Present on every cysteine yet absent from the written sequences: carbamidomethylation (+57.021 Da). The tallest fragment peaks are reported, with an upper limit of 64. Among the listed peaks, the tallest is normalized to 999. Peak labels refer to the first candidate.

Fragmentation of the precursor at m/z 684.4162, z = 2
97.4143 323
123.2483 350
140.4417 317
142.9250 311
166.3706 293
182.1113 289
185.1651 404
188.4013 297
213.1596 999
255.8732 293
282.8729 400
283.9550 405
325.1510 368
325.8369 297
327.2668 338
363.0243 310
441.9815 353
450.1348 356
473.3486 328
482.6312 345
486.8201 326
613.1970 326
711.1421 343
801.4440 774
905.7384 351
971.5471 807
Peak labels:
ion	m/z
b2	213.1596
y11	971.5471
y9	801.4440
a2	185.1651
Peptide: VLLAGLGGLGAEVAK 60%

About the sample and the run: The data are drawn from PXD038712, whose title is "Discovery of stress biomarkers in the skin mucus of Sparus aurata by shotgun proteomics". The sample analysed here came from Sparus aurata. Experimental condition: material: skin mucus; treatment: hypoxia. Enzymatic digestion was performed using trypsin. The mass spectrometer used for acquisition was Q Exactive.